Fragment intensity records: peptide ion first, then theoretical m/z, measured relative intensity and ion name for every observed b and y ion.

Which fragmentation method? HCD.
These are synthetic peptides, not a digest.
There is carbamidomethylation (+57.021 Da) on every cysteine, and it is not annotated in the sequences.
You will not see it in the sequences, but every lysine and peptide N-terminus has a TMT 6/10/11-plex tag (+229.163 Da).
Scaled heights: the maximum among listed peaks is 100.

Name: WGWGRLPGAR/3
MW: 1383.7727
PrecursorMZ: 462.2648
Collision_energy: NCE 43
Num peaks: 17
175.119 100 y1
200.619 12 y4++
246.156 4 y2
303.178 17 y3
363.722 4 y7++
400.230 81 y4
416.250 19 b1
436.740 26 b5++
456.762 4 y8++
473.271 33 b2
485.272 15 y9++
513.314 19 y5
541.808 3 b7++
570.319 17 b8++
605.838 4 b9++
659.350 17 b3
716.372 11 b4

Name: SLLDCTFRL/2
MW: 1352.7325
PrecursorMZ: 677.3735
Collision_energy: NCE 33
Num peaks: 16
132.102 1 y1
288.203 4 y2
317.202 18 b1
430.286 18 b2
435.271 4 y3
536.319 2 y4
543.370 14 b3
611.826 45 b8++
658.397 100 b4
696.350 89 y5
811.377 16 y6
818.428 10 b5
919.476 19 b6
924.461 12 y7
1037.545 12 y8
1066.544 8 b7

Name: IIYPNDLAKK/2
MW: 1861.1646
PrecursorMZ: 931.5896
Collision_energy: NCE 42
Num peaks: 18
343.254 100 b1
376.276 24 y1
456.338 63 b2
516.845 1 y5++
619.402 21 b3
622.392 5 y7++
703.924 2 y8++
733.534 12 y2
804.571 10 y3
917.655 14 y4
945.524 6 b6
1032.682 3 y5
1058.608 1 b7
1129.646 2 b8
1146.725 2 y6
1243.777 14 y7
1406.841 3 y8
1519.925 2 y9

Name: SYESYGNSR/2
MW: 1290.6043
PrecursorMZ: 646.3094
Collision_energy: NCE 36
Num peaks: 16
175.119 85 y1
262.151 18 y2
317.202 60 b1
376.194 7 y3
433.215 16 y4
480.266 40 b2
596.279 21 y5
609.308 93 b3
683.311 95 y6
696.340 100 b4
812.353 33 y7
859.404 45 b5
916.425 57 b6
975.417 50 y8
1030.468 38 b7
1117.500 41 b8

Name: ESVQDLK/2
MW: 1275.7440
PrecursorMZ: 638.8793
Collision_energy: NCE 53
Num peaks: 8
359.213 100 b1
376.276 27 y1
446.245 67 b2
489.360 15 y2
545.313 9 b3
604.387 2 y3
673.372 4 b4
788.399 7 b5

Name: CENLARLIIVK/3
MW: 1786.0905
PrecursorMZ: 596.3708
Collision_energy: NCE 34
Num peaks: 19
376.276 75 y1
390.201 11 b1
475.344 79 y2
485.852 10 y6++
487.258 100 b6++
519.243 26 b2
521.371 7 y7++
543.800 21 b7++
577.913 8 y8++
588.428 94 y3
600.342 36 b8++
633.286 24 b3
634.934 48 y9++
656.884 20 b9++
699.456 16 y10++
701.512 43 y4
706.418 27 b10++
746.370 28 b4
814.596 27 y5

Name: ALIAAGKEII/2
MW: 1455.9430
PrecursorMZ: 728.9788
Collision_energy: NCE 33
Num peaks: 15
301.207 59 b1
414.291 74 b2
527.375 55 b3
542.368 24 b7++
598.413 34 b4
606.889 91 b8++
663.431 100 b9++
669.450 21 b5
726.471 3 b6
731.486 5 y4
788.508 21 y5
859.545 21 y6
930.582 34 y7
1043.666 17 y8
1156.750 14 y9

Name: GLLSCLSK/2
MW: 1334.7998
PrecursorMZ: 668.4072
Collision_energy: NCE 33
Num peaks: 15
287.192 41 b1
368.715 2 y4++
376.276 61 y1
400.276 100 b2
463.308 61 y2
513.360 81 b3
576.392 29 y3
600.392 35 b4
736.422 32 y4
760.422 22 b5
823.455 67 y5
873.507 18 b6
936.539 35 y6
960.539 16 b7
1049.623 10 y7

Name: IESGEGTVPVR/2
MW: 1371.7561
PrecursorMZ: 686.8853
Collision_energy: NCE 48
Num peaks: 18
175.119 100 y1
274.187 5 y2
343.254 38 b1
371.240 48 y3
470.309 11 y4
472.297 37 b2
559.329 18 b3
571.356 2 y5
616.350 24 b4
628.378 23 y6
745.393 24 b5
757.420 2 y7
802.414 30 b6
814.442 3 y8
901.474 10 y9
903.462 15 b7
1002.531 2 b8
1030.516 4 y10

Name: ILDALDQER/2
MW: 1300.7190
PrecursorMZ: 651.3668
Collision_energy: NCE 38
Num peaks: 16
175.119 69 y1
304.162 7 y2
343.254 51 b1
432.220 100 y3
456.338 18 b2
547.247 6 y4
571.365 63 b3
642.402 36 b4
660.331 3 y5
731.368 50 y6
755.486 15 b5
846.395 9 y7
870.513 32 b6
959.479 19 y8
998.572 5 b7
1127.615 7 b8

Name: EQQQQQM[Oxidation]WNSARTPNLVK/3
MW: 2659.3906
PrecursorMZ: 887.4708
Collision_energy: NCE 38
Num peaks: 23
359.213 64 b1
376.276 100 y1
400.266 5 y5++
450.789 3 y6++
475.344 33 y2
487.271 40 b2
528.840 5 y7++
564.359 12 y8++
588.428 15 y3
607.875 9 y9++
615.330 35 b3
664.896 10 y10++
702.471 6 y4
743.389 31 b4
757.936 18 y11++
799.524 56 y5
871.447 28 b5
880.920 3 b12++
900.572 19 y6
999.506 24 b6
1143.068 3 b17++
1146.541 4 b7
1328.785 4 y10

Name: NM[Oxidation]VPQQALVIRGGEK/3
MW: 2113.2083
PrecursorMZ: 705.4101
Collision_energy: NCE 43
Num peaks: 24
253.163 5 y2++
344.213 100 b1
376.276 43 y1
388.235 5 y5++
491.249 32 b2
505.318 7 y2
550.853 4 y8++
562.340 22 y3
586.372 4 y9++
590.317 29 b3
619.361 53 y4
650.401 3 y10++
714.430 5 y11++
748.434 3 b11++
762.957 41 y12++
775.462 4 y5
812.491 5 y13++
888.546 4 y6
987.615 3 y7
1100.699 3 y8
1171.736 3 y9
1299.795 3 y10
1524.906 8 y12
1738.947 3 b14

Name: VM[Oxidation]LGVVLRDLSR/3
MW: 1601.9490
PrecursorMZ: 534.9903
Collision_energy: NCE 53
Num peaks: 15
175.119 100 y1
262.151 16 y2
323.685 4 y5++
329.239 65 b1
375.235 80 y3
380.227 3 y6++
429.761 2 y7++
476.274 21 b2
490.262 29 y4
507.806 9 y9++
564.348 5 y10++
589.358 3 b3
646.380 10 b4
745.448 3 b5
858.516 6 y7

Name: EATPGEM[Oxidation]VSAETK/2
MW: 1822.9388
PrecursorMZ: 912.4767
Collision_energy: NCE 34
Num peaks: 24
359.213 33 b1
376.276 21 y1
430.250 46 b2
477.323 30 y2
531.298 100 b3
606.366 13 y3
647.332 15 y10++
677.403 13 y4
685.372 3 b5
697.855 3 y11++
764.435 28 y5
814.414 14 b6
863.504 11 y6
961.450 5 b7
1010.539 4 y7
1060.518 3 b8
1147.550 2 b9
1196.603 1 y9
1218.587 3 b10
1293.656 23 y10
1347.630 3 b11
1394.703 3 y11
1448.678 2 b12
1465.741 3 y12